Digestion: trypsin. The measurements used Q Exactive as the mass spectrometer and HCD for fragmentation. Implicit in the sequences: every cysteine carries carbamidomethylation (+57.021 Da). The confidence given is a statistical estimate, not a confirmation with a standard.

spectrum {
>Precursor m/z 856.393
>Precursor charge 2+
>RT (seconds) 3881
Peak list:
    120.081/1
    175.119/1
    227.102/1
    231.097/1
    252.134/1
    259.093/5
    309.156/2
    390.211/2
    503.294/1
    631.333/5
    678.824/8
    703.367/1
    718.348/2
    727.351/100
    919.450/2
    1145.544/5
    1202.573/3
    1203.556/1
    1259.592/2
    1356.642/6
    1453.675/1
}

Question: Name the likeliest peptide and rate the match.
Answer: EEPPGGPESEAELSQR
Assignment confidence: 99%
Other candidates: -

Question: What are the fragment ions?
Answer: 175.119 y1; 227.102 int. EP; 231.097 a2; 252.134 int. PPG; 259.093 b2; 309.156 int. PPGG; 390.211 y3; 503.294 y4; 678.824 y13^2+; 718.348 y14-H2O^2+; 727.351 y14^2+; 919.450 y8; 1145.544 y10; 1202.573 y11; 1259.592 y12; 1356.642 y13

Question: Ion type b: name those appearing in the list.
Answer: b2.

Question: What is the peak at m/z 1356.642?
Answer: You are looking at y13 at m/z 1356.642, which corresponds to the last 13 residues (PGGPESEAELSQR), charge 1+.

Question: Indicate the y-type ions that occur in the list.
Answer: y1, y3, y4, y8, y10, y11, y12, y13 and y14.